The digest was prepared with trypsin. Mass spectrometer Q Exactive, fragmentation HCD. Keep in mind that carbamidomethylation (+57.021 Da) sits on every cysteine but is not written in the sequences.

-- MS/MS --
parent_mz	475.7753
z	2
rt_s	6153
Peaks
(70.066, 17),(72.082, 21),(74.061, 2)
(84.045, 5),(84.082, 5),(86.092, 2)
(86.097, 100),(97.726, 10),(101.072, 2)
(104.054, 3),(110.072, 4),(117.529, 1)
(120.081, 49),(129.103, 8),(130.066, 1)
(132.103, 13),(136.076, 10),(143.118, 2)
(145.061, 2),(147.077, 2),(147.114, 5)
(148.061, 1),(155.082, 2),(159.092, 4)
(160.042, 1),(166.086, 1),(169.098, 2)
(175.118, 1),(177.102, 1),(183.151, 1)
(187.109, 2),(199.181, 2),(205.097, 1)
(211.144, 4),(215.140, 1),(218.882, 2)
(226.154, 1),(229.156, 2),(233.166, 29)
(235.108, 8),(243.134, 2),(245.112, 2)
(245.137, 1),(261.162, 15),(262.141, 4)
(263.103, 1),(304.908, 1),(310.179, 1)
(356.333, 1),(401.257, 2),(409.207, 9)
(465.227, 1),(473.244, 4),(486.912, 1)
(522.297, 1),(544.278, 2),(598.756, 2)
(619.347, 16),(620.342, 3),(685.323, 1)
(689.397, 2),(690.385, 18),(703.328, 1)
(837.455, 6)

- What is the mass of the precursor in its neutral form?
  949.536 Da, calculated as (m/z − 1.00728) × 2.

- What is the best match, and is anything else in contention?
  {"LFAPLFDK": 0.99}

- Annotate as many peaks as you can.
  immonium P (70.066); immonium K-NH3 (84.082); immonium L/I (86.097); immonium F (120.081); y1-H2O (129.103); y1 (147.114); int(AP) (169.098); int(PL-CO) (183.151); int(PL) (211.144); a2 (233.166); int(FD-CO) (235.108); y2-NH3 (245.112); b2 (261.162); y2 (262.141); int(FD) (263.103); y5^2+ (310.179); y3 (409.207); int(PLFD) (473.244); y4 (522.297); y5 (619.347); b6 (689.397); y6 (690.385); y7 (837.455)

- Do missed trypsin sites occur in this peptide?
  None present.

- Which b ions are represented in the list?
  b2 and b6.

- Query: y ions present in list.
  y1, y2, y3, y4, y5, y6 and y7.

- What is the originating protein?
  Three-domain arginine kinase (I0FXI8), residues 449 to 456; the same sequence is also encoded elsewhere (other genes: 1).